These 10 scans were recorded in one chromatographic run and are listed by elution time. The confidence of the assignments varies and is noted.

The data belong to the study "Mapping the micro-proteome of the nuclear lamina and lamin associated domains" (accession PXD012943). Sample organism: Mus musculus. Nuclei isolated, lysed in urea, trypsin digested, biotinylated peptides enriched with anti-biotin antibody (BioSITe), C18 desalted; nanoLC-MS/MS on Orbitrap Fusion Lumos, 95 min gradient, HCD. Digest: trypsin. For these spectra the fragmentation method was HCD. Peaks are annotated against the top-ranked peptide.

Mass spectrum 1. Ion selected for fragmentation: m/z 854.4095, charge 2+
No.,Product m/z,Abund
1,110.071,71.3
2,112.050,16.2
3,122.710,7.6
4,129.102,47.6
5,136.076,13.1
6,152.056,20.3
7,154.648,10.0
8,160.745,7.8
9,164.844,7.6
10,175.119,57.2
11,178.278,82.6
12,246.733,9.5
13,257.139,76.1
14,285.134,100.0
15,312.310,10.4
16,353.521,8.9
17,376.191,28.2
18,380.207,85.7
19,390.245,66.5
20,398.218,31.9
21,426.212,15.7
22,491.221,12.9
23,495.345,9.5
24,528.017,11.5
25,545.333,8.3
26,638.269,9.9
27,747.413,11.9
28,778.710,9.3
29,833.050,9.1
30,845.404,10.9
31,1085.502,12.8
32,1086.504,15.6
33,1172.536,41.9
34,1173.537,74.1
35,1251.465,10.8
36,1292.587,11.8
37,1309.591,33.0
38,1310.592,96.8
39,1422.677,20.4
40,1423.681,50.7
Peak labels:
- 175.119: y1 +R
- 390.245: y3 +SK
- 1085.502: y9
- 1172.536: y10 +S
- 1309.591: y11 +H
- 1422.677: y12 +I
- 285.134: b2 +HF
- 398.218: b3 +I
- 380.207: b3-18
- 257.139: a2
- 110.071: H immonium
- 136.076: Y immonium
- 1086.504: y9 M+1
- 1173.537: y10 M+1
- 1310.592: y11 M+1
- 1423.681: y12 M+1
Rank 1: HFIHSC[+57.0215]LYGSDSKR isolated at M+1 - probable, 90%
Formula: C74H111N23O22S
Calculated mass: 1705.7995 Da
Cleavages seen: 6 of 13
Taxon: Mus musculus

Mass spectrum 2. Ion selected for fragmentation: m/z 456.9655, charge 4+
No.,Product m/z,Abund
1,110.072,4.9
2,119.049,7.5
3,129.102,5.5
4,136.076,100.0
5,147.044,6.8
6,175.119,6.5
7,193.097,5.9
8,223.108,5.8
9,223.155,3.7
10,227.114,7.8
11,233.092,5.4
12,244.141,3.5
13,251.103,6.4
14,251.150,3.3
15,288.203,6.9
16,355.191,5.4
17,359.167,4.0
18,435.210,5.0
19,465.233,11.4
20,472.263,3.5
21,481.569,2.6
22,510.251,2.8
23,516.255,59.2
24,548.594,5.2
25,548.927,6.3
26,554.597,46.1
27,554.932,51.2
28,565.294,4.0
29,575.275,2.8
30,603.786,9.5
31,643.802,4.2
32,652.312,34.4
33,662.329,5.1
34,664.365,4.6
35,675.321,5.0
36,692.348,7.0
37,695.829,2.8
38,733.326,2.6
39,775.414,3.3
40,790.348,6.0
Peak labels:
- 175.119: y1 +R
- 355.191: y6^2
- 465.233: y8^2 +GY
- 575.275: y10^2 +GY
- 603.786: y11^2 +G
- 652.312: y12^2 +P
- 435.210: y12^3
- 516.255: y14^3 +SR
- 554.597: y15^3 +D
- 733.326: b7
- 244.141: y2-18
- 472.263: y4-17
- 692.348: y6-17
- 643.802: y12-17^2
- 251.103: a2
- 359.167: internal DSR
- 136.076: Y immonium
- 554.932: y15^3 M+1
Rank 1: YDSRPGGYGYGYGR[+14.0157]SR - probable, 85%
Formula: C80H113N25O25
Calculated mass: 1823.8339 Da
Cleavages seen: 9 of 15
Taxon: Mus musculus

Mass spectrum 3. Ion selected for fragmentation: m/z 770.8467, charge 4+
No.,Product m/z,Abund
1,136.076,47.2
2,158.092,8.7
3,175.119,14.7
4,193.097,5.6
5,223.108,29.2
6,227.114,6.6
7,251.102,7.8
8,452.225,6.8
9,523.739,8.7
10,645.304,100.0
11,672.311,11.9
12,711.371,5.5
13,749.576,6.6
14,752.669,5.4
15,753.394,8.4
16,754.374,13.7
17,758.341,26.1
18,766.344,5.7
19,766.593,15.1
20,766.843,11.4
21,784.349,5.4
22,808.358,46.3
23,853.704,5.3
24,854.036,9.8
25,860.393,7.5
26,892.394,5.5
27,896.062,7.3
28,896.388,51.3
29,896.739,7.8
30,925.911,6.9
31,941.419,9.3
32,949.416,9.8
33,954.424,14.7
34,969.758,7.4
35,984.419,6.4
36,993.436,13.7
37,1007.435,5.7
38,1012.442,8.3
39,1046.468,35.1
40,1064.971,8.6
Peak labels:
- 175.119: y1 +R
- 452.225: y4 +GYG
- 672.311: y6 +GY
- 892.394: y8 +GY
- 949.416: y9 +G
- 1046.468: y10 +P
- 523.739: y10^2
- 645.304: y12^2 +SR
- 784.349: y14^2 +YD
- 758.341: y21^3
- 853.704: y25^3
- 251.102: b2 +SY
- 808.358: b8
- 993.436: b10 +QG
- 896.388: b17^2
- 896.062: b26^3
- 158.092: y1-17
- 925.911: y17-17^2
- 954.424: y18-17^2
- 223.108: a2
- 766.344: prec-18^4
- 766.593: prec-17^4
- 136.076: Y immonium
- 766.843: prec-17^4 M+1
- 854.036: y25^3 M+1
Rank 1: SYSR[+28.0313]GGGDQGYGSGRYDSRPGGYGYGYGR - unlikely, 35%

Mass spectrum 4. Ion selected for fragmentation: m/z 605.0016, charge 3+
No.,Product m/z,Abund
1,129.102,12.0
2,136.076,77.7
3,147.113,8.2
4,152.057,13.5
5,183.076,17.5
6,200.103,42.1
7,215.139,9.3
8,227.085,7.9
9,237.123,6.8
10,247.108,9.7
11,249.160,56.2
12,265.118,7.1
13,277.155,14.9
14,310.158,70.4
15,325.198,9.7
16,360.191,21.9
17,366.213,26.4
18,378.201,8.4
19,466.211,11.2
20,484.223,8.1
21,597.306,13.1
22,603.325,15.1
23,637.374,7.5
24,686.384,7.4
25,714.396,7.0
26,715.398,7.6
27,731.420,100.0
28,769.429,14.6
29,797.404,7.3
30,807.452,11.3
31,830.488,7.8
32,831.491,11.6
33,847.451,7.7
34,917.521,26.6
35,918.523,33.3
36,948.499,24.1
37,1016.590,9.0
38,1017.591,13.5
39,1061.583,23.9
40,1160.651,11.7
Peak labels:
- 147.113: y1 +K
- 731.420: y6
- 366.213: y6^2
- 830.488: y7 +V
- 917.521: y8 +S
- 1016.590: y9 +V
- 200.103: b2 +AQ
- 129.102: y1-18
- 714.396: y6-17
- 183.076: b2-17
- 325.198: internal PAR
- 466.211: internal EK[+226.0776]-18
- 484.223: internal EK[+226.0776]
- 597.306: internal IEK[+226.0776]
- 136.076: Y immonium
- 715.398: y6-17 M+1
- 831.491: y7 M+1
- 918.523: y8 M+1
- 1017.591: y9 M+1
Rank 1: AQIEK[+226.0776]VSVPARPYK isolated at M+1 - possible, 40%

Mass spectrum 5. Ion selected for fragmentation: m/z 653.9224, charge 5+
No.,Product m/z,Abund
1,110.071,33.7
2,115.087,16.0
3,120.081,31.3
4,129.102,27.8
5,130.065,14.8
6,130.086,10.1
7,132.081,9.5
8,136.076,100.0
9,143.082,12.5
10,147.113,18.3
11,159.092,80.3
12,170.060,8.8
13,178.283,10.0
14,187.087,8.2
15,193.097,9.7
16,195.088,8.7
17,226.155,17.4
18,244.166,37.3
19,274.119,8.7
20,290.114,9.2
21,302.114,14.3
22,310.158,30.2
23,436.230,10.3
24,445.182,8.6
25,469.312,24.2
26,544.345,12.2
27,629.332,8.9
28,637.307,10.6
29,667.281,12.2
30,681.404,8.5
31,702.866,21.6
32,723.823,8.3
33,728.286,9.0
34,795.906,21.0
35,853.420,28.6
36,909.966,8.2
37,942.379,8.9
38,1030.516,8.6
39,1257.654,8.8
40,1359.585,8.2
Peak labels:
- 147.113: y1 +K
- 244.166: y2 +P
- 469.312: y4 +PK
- 129.102: y1-18
- 130.086: y1-17
- 226.155: y2-18
- 110.071: H immonium
- 136.076: Y immonium
- 159.092: W immonium
Rank 1: WMEANQHSLNILGQK[+226.0776]VSMHYSDPKPK isolated at M+1 - possible, 40%

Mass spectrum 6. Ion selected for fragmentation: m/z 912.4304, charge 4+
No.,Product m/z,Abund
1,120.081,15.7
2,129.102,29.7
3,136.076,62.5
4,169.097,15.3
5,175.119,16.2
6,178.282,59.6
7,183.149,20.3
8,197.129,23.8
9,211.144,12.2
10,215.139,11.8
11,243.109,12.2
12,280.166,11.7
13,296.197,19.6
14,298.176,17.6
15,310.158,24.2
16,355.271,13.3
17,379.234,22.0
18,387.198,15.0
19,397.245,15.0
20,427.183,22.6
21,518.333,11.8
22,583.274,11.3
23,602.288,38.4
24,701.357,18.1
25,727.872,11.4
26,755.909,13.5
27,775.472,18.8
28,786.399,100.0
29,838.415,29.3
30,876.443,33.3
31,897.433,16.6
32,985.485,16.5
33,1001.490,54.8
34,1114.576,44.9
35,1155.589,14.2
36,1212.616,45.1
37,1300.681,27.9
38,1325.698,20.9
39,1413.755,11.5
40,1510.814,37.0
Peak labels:
- 175.119: y1 +R
- 387.198: y3 +PD
- 602.288: y5 +SQ
- 701.357: y6 +V
- 838.415: y7 +H
- 985.485: y8 +F
- 1155.589: y10 +GL
- 1212.616: y11 +G
- 1325.698: y12 +L
- 727.872: y13^2 +E
- 876.443: y16^2 +PAE
- 355.271: b3 +KLI
- 518.333: b4 +Y
- 775.472: b7 +GTV
- 379.234: b7-18^2
- 427.183: internal PAEE
- 120.081: F immonium
- 136.076: Y immonium
Rank 1: KLIYGTVTEDNEDEDGDPAEELGGLFHVSQPDR isolated at M+1 - probable, 90%
Formula: C156H237N41O60
Calculated mass: 3644.6754 Da
Cleavages seen: 14 of 32
Taxon: Mus musculus

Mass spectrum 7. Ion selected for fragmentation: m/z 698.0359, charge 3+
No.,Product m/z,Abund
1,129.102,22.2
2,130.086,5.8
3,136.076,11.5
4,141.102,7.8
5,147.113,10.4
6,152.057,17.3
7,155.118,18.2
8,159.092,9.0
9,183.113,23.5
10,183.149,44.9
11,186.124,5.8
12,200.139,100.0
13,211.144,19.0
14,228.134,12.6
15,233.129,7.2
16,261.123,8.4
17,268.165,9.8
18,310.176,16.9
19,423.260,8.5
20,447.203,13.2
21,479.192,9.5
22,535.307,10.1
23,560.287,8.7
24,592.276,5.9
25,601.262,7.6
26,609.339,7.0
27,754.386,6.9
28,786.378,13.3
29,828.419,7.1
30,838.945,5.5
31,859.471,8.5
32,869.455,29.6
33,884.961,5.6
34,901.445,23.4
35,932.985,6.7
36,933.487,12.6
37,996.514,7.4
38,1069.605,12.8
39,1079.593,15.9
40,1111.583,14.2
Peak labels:
- 147.113: y1 +K
- 310.176: y2 +Y
- 423.260: y3 +L
- 609.339: y4 +W
- 869.455: y6 +PY
- 1079.593: y8 +PI
- 932.985: y15^2
- 228.134: b2 +NL
- 129.102: y1-18
- 130.086: y1-17
- 200.139: a2
- 268.165: internal PLG
- 447.203: internal PYW
- 560.287: internal IPYW
- 601.262: internal PLGW[+31.9898]D
- 136.076: Y immonium
- 159.092: W immonium
- 933.487: y15^2 M+1
Rank 1: NLPLGW[+31.9898]DGKPIPYWLYK - unlikely, 30%

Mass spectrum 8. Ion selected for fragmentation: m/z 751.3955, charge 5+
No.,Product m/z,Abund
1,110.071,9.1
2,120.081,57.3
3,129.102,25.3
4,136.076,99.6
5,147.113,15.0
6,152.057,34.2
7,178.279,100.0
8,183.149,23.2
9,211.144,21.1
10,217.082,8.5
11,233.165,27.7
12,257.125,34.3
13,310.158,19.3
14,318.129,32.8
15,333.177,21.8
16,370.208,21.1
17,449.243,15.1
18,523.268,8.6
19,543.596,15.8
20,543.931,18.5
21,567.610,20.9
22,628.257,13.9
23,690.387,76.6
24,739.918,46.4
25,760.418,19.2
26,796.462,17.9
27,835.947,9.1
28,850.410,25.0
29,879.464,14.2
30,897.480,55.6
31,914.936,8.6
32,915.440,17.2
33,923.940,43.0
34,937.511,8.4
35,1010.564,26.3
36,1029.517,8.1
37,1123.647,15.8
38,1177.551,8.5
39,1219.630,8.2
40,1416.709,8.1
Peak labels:
- 147.113: y1 +K
- 333.177: y3 +GE
- 760.418: y7
- 897.480: y8 +H
- 449.243: y8^2
- 1010.564: y9 +I
- 1123.647: y10 +L
- 690.387: y13^2 +GAQ
- 739.918: y14^2 +V
- 796.462: y15^2 +I
- 129.102: y1-18
- 879.464: y8-18
- 257.125: internal GAQ
- 370.208: internal GAQL
- 523.268: internal PK[+226.0776]A
- 110.071: H immonium
Rank 1: MATDMSQ[+0.9840]GELIHPK[+226.0776]ALPLIVGAQLIHADKLGEK isolated at M+1 - unlikely, 25% / MATDMSQGELIHPK[+226.0776]ALPLIVGAQLIHADKLGEK isolated at M+2 - unlikely, 15%
The extra dalton could be deamidation or an isotope peak.

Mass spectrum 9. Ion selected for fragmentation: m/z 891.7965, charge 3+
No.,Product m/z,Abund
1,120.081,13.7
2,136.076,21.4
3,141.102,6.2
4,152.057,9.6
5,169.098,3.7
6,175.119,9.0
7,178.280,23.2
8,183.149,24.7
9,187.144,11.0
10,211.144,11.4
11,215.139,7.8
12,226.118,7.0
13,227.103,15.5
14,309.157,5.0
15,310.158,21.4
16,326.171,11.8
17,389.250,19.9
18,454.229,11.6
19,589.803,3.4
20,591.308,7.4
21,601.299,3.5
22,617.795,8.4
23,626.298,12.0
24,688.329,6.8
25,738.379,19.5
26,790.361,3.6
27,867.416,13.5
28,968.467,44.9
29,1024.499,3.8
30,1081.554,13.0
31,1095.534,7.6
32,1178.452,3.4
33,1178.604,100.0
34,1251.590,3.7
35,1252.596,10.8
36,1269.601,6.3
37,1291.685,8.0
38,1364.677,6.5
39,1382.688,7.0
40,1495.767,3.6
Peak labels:
- 175.119: y1 +R
- 389.250: y3 +IT
- 591.308: y5 +SD
- 738.379: y6 +F
- 867.416: y7 +E
- 968.467: y8 +T
- 1081.554: y9 +I
- 1178.604: y10 +P
- 589.803: y10^2
- 1291.685: y11 +L
- 215.139: b2 +LT
- 1024.499: b7
- 1095.534: b8 +A
- 1269.601: b10 +SS
- 1382.688: b11 +I
- 1495.767: b12 +L
- 1251.590: b10-18
- 626.298: b10-18^2
- 1364.677: b11-18
- 187.144: a2
- 183.149: internal LP-28
- 211.144: internal LP
- 120.081: F immonium
Rank 1: LTGNFK[+226.0776]HASSILPITEFSDITR - probable, 90%
Formula: C120H189N31O36S
Calculated mass: 2672.3632 Da
Cleavages seen: 13 of 21
Taxon: Mus musculus

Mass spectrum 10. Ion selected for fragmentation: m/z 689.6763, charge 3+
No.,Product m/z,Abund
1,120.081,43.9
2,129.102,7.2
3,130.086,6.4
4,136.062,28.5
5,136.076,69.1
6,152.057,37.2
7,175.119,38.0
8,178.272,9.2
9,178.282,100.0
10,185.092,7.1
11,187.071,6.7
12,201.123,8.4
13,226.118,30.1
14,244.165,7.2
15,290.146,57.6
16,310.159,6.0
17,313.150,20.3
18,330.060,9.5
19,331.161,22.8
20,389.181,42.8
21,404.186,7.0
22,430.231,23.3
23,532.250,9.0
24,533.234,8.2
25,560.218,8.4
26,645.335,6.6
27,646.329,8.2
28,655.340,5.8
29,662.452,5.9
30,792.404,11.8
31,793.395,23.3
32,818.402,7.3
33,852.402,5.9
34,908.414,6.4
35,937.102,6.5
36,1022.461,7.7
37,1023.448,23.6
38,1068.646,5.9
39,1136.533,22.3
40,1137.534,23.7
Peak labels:
- 175.119: y1 +R
- 290.146: y2 +D
- 533.234: y4 +QN[+0.9840]
- 793.395: y6 +FI
- 908.414: y7 +D
- 1023.448: y8 +D
- 1136.533: y9 +L
- 331.161: b3 +TTQ
- 430.231: b4 +V
- 655.340: b6 +PQ
- 818.402: b7 +Y
- 185.092: b2-18
- 313.150: b3-18
- 226.118: internal PQ
- 389.181: internal PQY
- 120.081: F immonium
- 136.076: Y immonium
- 1137.534: y9 M+1
Rank 1: TTQVPQYILDDFIQN[+0.9840]DR - likely, 75% / TTQVPQYILDDFIQ[+0.9840]NDR - unlikely, 15%
The fragments leave the site open.
Taxon: Mus musculus